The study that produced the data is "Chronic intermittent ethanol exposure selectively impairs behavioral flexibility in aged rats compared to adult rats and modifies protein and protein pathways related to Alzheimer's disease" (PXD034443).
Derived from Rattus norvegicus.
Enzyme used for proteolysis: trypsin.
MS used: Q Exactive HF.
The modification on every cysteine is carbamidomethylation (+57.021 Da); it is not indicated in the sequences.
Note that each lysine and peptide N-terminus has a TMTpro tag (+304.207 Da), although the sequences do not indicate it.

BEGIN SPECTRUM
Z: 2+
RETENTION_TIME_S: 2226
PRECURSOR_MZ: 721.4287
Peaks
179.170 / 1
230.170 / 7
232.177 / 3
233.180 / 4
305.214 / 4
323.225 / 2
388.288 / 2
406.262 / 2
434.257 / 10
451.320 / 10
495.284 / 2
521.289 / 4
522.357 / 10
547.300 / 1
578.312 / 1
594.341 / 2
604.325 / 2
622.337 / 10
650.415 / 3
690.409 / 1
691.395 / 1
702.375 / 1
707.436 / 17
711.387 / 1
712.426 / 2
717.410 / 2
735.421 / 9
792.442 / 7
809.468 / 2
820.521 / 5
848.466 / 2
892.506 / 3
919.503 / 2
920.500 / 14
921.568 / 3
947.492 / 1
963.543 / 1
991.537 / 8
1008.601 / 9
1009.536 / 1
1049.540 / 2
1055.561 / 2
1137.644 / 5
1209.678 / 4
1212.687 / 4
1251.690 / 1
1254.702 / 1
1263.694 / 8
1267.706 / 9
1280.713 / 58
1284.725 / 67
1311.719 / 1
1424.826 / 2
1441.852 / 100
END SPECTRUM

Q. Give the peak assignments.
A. 451.320 y1 +K, 522.357 y2 +A, 650.415 y3 +Q, 707.436 y4 +G, 820.521 y5 +L, 921.568 y6 +T, 1008.601 y7 +S, 434.257 b1 +E, 521.289 b2 +S, 622.337 b3 +T, 735.421 b4 +L, 792.442 b5 +G, 920.500 b6 +Q, 991.537 b7 +A, 690.409 y4-17, 604.325 b3-18, 717.410 b4-18, 406.262 a1, 594.341 a3, 892.506 a6, 963.543 a7, 712.426 precursor-18^2, 1441.852 precursor, 305.214 cleaved tag

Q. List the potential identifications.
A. ESTLGQAK
Certainty: secure, 99%

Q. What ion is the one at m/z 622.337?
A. m/z: 622.337 | Ion: b3 | Description: the first 3 residues (EST), charge 1+

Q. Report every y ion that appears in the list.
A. y1, y2, y3, y4, y5, y6 and y7.

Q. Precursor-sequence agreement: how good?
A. The calculated m/z comes out at 721.4289, for an error of -0.3 ppm.